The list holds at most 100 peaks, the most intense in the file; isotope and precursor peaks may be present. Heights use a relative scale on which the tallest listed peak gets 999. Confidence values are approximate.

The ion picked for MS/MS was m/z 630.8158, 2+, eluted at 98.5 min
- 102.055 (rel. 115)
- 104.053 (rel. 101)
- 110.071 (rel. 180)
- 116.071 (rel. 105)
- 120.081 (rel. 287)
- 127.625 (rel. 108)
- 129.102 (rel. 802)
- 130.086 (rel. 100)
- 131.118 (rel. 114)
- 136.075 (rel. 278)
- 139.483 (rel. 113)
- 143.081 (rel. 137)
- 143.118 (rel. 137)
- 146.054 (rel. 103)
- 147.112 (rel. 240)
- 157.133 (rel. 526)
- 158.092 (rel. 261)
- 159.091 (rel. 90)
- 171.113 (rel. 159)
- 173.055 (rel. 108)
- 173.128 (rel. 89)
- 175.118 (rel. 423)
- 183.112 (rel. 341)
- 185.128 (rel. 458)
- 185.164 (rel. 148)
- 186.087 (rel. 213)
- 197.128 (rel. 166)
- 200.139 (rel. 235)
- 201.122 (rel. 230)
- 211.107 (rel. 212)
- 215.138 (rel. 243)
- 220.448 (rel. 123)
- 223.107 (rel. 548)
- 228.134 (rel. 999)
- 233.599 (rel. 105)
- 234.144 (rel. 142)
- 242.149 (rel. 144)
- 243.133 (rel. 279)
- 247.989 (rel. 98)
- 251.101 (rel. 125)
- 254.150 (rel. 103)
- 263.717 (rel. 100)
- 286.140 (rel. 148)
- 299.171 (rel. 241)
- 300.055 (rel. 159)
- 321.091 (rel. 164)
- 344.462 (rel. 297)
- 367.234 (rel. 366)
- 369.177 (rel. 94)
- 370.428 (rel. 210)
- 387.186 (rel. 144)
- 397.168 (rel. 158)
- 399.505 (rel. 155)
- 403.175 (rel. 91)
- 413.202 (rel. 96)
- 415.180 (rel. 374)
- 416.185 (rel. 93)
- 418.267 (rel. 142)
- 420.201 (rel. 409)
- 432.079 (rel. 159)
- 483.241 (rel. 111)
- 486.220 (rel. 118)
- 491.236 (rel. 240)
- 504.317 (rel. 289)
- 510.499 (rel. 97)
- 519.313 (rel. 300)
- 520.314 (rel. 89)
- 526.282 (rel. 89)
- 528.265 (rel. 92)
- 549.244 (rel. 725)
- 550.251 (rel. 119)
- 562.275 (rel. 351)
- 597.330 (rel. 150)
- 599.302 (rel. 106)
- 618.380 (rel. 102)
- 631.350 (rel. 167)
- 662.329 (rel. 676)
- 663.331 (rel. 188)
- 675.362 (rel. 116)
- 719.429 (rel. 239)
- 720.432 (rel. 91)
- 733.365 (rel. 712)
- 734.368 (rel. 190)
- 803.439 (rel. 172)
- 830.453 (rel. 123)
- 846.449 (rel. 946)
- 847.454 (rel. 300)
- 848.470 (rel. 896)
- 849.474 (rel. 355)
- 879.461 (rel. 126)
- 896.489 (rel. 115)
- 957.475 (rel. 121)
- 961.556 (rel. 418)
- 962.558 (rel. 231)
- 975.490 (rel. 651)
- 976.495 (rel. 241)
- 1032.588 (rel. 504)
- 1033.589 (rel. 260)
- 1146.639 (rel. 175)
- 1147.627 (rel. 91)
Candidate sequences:
1) GDIELAIENMR	99%
Theoretical neutral mass: 1259.6180 Da
Error: -0.7 ppm
Backbone bonds with an ion: 8 of 10
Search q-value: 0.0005
From protein: Elongation factor Ts (tsf, P0A6P3)
Position in protein: 32-42
Observed mass: 1259.617 Da
Termini: one end was not made by the enzyme
Residues whose order the peaks leave open: G1-D2, N9-M10
Fragment annotation: 846.45 -> y7, 549.24 -> y4, 733.37 -> y6, 662.33 -> y5, 975.49 -> y8, 175.12 -> y1, 420.20 -> y3, 415.18 -> b4, 847.45 -> y7 M+1, 158.09 -> y1-NH3, 976.50 -> y8 M+1, 734.37 -> y6 M+1, 663.33 -> y5 M+1, 397.17 -> b4-H2O, 286.14 -> b3, 387.19 -> a4, 957.48 -> y8-H2O, 550.25 -> y4 M+1, 102.06 -> immonium E, 173.06 -> b2, 599.30 -> b6, 104.05 -> immonium M, 416.19 -> b4 M+1, 528.27 -> b5, 403.18 -> y3-NH3

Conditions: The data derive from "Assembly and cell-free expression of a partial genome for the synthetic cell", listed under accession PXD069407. The sample: material: cell-free expression reaction (PURE system); time: 16 h at 37 °C; extract: tryptic digest. Proteins were cut into peptides with trypsin. Spectra were acquired on Q Exactive.